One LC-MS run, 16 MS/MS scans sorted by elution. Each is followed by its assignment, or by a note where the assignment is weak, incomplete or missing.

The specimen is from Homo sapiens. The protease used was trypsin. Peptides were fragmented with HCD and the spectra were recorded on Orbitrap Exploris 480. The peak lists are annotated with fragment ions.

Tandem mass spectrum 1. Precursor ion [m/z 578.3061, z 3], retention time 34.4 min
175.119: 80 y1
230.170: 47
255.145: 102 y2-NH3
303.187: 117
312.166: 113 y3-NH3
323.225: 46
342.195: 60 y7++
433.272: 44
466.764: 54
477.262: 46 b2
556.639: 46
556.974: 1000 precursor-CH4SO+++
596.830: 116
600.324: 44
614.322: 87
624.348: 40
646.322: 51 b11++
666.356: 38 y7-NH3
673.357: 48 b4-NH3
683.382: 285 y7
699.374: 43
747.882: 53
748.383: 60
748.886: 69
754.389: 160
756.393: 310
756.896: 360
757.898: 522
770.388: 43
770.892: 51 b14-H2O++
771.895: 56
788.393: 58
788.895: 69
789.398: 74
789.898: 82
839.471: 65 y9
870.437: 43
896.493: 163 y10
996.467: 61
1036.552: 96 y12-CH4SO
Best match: [TMTpro]-GDRGM[Oxidation]GGVP[Oxidation]GALGPR (tentative)

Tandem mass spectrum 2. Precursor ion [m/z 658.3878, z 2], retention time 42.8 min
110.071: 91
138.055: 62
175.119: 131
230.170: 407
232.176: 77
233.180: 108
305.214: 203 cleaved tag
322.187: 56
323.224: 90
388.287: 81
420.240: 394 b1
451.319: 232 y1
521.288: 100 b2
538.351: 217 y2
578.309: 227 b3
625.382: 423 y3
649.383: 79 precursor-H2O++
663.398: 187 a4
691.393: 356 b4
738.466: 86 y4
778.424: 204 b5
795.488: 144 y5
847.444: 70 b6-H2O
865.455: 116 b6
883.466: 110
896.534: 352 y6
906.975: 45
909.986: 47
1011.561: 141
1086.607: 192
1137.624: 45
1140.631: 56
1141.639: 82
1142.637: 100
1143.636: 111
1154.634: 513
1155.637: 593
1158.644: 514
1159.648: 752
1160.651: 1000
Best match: [TMTpro]-DTGISSK[TMTpro] (confident)
Mods: a TMTpro tag on the N-terminus and a TMTpro tag on K7; Elemental formula: C44[13C]14H100N10[15N]4O19; Bonds covered: 6 of 6

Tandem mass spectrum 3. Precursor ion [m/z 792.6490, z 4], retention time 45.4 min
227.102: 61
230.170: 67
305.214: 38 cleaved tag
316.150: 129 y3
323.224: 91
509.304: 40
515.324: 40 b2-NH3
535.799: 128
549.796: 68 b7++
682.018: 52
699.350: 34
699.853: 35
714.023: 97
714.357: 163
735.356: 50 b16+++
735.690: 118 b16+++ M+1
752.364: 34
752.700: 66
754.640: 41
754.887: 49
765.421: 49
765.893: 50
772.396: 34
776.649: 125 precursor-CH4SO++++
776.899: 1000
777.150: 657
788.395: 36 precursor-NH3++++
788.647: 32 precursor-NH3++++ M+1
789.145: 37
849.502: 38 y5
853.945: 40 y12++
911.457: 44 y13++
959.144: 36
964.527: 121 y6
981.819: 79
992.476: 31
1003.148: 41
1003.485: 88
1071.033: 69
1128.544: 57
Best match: [TMTpro]-ARPPQEDM[Oxidation]TDREQLTN[Deamidated]DK[TMTpro]TPEA (leaning) / [TMTpro]-ARPPQEDM[Oxidation]TDREQ[Deamidated]LTNDK[TMTpro]TPEA (doubtful)
The peaks do not settle the modification site.

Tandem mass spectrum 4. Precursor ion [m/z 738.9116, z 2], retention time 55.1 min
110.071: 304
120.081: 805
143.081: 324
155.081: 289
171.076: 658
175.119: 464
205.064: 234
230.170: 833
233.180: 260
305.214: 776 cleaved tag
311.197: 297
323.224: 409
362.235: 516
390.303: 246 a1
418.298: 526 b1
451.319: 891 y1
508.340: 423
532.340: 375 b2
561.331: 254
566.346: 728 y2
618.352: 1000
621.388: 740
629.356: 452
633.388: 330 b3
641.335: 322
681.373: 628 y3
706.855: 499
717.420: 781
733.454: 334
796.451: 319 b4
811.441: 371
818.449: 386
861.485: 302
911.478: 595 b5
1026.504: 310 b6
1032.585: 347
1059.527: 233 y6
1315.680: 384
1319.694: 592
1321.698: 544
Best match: [TMTpro]-LNTYN[Deamidated]DK[TMTpro] (confident)
Mods: a TMTpro tag on the N-terminus, deamidation on N5 and a TMTpro tag on K7; Elemental formula: C53[13C]14H107N11[15N]4O21; Bonds covered: 6 of 6; Source protein: Collagen alpha-1(XII) chain (COL12A1, Q99715)

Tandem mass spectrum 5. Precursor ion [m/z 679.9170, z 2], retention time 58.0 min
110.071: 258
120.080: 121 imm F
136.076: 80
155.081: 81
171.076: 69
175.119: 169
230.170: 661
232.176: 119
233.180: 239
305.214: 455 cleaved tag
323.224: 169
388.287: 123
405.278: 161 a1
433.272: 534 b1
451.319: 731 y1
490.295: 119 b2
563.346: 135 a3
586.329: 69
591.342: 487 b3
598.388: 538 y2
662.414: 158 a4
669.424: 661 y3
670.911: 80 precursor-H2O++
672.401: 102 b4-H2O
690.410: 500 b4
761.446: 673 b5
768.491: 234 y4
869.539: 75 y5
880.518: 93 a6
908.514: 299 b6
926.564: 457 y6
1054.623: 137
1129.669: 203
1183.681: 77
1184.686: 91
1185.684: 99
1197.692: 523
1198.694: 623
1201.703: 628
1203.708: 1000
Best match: [TMTpro]-QGTVAFK[TMTpro] (confident)
Mods: a TMTpro tag on the N-terminus and a TMTpro tag on K7; Elemental formula: C50[13C]14H105N11[15N]4O16; Bonds covered: 6 of 6; Source protein: Fibrillin-1 (FBN1, P35555)

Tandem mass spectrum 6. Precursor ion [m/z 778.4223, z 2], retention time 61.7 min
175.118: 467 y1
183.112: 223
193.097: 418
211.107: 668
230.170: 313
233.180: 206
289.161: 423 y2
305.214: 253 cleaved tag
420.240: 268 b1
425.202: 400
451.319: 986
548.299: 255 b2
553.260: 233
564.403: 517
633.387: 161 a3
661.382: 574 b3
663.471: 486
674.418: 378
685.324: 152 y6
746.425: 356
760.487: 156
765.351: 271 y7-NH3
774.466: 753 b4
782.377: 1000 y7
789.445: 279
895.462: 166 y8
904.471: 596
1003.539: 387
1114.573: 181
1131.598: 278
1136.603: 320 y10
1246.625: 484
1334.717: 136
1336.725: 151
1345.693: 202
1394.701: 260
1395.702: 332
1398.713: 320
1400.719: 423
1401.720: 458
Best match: [TMTpro]-DQLLPPSPN[Deamidated]NR (fairly confident) / [TMTpro]-DQLLPPSPNN[Deamidated]R (doubtful)
The peaks do not settle the modification site.
Mods: a TMTpro tag on the N-terminus and deamidation on N9; Elemental formula: C61[13C]7H111N17[15N]2O22; Bonds covered: 7 of 10; Source protein: Collagen alpha-1(VI) chain (COL6A1, P12109)

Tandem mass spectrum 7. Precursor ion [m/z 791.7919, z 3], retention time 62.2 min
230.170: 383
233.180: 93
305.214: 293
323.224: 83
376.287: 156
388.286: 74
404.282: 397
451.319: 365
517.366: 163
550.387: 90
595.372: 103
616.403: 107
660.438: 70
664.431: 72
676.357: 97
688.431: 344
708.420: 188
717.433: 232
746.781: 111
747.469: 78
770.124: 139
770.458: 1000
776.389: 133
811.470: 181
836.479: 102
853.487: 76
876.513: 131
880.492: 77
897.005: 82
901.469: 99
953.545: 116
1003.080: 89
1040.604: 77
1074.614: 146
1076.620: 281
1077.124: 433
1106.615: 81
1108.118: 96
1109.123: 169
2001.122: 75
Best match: none found

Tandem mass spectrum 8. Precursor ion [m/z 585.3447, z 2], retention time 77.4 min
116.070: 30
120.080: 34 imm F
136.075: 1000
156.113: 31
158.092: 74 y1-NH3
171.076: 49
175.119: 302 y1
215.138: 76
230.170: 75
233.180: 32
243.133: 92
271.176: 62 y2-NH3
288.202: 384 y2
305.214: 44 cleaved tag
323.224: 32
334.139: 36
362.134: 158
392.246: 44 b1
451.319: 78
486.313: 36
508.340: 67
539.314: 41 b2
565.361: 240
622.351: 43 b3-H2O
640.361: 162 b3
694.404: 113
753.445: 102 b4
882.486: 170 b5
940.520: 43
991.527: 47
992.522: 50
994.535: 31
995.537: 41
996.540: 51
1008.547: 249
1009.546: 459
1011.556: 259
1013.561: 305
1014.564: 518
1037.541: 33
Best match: [TMTpro]-SFTIELR (confident)
Mods: a TMTpro tag on the N-terminus; Elemental formula: C47[13C]7H89N11[15N]2O15; Bonds covered: 6 of 6; Source protein: Carboxypeptidase B2 (CPB2, Q96IY4)

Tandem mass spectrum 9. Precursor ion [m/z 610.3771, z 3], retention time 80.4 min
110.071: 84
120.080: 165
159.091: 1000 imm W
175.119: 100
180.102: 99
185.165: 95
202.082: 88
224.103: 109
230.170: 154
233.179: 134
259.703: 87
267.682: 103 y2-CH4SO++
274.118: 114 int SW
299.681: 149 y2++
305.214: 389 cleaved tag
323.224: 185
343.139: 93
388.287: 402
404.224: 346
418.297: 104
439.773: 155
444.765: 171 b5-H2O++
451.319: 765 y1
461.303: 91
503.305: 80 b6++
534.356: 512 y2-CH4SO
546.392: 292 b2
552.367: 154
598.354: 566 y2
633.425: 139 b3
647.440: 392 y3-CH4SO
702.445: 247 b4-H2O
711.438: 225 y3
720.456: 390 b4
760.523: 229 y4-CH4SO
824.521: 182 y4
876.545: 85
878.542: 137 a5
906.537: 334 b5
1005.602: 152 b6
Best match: K[TMTpro]LSSWVLLM[Oxidation]K[TMTpro] (fairly confident)
Mods: a TMTpro tag on K1, oxidation on M9 and a TMTpro tag on K10; Elemental formula: C73[13C]14H147N15[15N]4O20S; Bonds covered: 8 of 9; Source protein: Alpha-1-antitrypsin (SERPINA1, P01009)

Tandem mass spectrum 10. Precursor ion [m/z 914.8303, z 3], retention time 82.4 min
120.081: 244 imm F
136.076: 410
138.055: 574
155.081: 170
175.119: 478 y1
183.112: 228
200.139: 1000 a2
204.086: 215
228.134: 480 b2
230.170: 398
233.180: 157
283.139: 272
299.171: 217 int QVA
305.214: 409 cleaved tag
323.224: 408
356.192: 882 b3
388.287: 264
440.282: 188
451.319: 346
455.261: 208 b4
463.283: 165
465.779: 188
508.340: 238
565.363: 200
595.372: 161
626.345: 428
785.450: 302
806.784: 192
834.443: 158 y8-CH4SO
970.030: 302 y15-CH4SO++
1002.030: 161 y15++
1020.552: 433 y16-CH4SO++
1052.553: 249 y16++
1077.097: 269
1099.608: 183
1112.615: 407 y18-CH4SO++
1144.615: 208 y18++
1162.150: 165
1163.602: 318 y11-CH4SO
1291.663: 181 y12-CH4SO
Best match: NLQVALTSK[TMTpro]QQSLETAM[Oxidation]SFVAR (leaning)

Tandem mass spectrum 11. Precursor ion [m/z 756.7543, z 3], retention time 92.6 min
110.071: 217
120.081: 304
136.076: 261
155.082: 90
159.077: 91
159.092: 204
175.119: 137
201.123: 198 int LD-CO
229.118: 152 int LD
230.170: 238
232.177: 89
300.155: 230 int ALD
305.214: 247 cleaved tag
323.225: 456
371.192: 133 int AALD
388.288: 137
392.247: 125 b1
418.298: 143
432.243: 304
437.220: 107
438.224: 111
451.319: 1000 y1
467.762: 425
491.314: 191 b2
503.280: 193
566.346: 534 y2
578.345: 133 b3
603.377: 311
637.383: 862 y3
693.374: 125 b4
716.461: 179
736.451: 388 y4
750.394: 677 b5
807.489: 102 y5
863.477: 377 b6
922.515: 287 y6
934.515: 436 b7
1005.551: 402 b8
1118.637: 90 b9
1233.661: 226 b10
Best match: [TMTpro]-SVSDGIAALDLN[Deamidated]AVAN[Deamidated]K[TMTpro] (confident)
Mods: a TMTpro tag on the N-terminus, deamidation on N12, deamidation on N16 and a TMTpro tag on K17; Elemental formula: C86[13C]14H168N20[15N]4O34; Bonds covered: 16 of 16; Source protein: Apolipoprotein B-100 (APOB, P04114)

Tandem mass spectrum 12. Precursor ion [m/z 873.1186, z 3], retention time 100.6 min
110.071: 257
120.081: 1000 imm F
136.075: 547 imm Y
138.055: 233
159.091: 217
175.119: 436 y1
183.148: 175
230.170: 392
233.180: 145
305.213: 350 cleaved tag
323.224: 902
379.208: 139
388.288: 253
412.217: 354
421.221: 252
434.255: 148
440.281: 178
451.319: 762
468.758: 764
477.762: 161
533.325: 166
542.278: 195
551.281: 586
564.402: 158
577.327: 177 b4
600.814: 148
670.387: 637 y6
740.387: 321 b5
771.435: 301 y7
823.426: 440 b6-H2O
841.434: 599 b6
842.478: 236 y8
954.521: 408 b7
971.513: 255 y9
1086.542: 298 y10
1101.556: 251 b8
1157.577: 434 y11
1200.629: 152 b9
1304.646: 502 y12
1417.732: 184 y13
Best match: [TMTpro]-GAGSYTIM[Oxidation]VLFADQ[Deamidated]ATPTSPIR (confident)
Mods: a TMTpro tag on the N-terminus, oxidation on M8 and deamidation on Q14; Elemental formula: C110[13C]7H186N26[15N]2O37S; Bonds covered: 14 of 21; Source protein: Filamin-A (FLNA, P21333)

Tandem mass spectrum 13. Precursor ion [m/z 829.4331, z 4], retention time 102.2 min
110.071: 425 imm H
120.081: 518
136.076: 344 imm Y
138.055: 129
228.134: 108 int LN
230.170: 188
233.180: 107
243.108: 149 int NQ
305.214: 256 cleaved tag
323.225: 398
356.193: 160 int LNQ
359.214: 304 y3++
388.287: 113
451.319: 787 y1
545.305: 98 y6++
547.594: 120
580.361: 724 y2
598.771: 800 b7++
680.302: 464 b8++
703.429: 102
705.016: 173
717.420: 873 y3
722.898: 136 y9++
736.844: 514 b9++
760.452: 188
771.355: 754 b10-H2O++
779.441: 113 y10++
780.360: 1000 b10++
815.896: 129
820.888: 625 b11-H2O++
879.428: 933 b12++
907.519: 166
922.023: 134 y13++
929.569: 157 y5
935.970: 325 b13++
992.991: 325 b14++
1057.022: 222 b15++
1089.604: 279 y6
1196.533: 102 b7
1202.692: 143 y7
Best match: [TMTpro]-RM[Dioxidation]PC[Carbamidomethyl]AEDYLSVVLNQLC[Carbamidomethyl]VLHEK[TMTpro] (leaning)

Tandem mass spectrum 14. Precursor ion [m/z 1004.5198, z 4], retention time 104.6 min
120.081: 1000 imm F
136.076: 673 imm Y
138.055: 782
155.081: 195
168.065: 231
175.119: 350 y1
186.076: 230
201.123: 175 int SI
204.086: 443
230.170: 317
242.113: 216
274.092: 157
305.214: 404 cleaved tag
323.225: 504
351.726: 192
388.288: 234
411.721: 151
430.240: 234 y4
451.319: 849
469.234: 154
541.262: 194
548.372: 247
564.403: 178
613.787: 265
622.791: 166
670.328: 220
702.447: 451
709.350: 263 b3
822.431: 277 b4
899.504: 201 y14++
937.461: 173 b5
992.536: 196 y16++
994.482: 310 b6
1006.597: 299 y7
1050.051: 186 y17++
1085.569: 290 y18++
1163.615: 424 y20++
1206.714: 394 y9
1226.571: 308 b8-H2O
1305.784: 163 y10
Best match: [TMTpro]-EM[Oxidation]QLDGYSIFAIGVADADYSELVSIGSK[TMTpro]PSAR via the M+1 peak (fairly confident)
Mods: a TMTpro tag on the N-terminus, oxidation on M2 and a TMTpro tag on K28; Elemental formula: C165[13C]14H283N39[15N]4O58S; Bonds covered: 14 of 31; Source protein: Collagen alpha-1(XIV) chain (COL14A1, Q05707)

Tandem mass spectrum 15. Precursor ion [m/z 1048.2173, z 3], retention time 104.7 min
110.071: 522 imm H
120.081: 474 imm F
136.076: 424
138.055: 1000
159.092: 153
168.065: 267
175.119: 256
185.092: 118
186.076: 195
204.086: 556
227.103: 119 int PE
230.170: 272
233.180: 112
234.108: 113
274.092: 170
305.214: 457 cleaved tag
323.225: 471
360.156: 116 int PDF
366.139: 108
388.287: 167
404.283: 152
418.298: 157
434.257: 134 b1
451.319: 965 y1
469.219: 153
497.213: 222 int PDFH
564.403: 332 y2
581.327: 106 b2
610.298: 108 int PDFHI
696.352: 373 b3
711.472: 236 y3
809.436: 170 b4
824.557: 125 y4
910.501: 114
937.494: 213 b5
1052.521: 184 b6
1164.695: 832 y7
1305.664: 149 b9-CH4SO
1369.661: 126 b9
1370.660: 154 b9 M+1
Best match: [TMTpro]-EFN[Deamidated]LQN[Deamidated]M[Oxidation]GLPDFHIPENLFLK[TMTpro] (fairly confident)
Mods: a TMTpro tag on the N-terminus, deamidation on N3, deamidation on N6, oxidation on M7 and a TMTpro tag on K21; Elemental formula: C133[13C]14H222N28[15N]4O41S; Bonds covered: 12 of 20; Source protein: Apolipoprotein B-100 (APOB, P04114)

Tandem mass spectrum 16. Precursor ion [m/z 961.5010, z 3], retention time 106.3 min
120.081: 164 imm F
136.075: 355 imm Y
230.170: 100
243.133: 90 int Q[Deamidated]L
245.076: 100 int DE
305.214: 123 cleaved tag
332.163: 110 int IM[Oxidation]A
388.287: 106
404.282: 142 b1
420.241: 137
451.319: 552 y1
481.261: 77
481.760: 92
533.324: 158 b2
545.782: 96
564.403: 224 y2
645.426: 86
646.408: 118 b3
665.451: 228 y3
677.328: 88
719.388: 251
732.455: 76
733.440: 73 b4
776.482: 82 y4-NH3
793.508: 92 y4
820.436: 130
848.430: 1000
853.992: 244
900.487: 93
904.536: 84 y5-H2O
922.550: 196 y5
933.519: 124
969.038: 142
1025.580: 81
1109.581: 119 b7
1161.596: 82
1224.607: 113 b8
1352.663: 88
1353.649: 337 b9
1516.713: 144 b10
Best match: [TMTpro]-VQ[Deamidated]LSNDFDEYIM[Oxidation]AIEQTIK[TMTpro] (fairly confident)
Mods: a TMTpro tag on the N-terminus, deamidation on Q2, oxidation on M12 and a TMTpro tag on K19; Elemental formula: C116[13C]14H206N24[15N]4O42S; Bonds covered: 13 of 18; Source protein: Complement C3 (C3, P01024)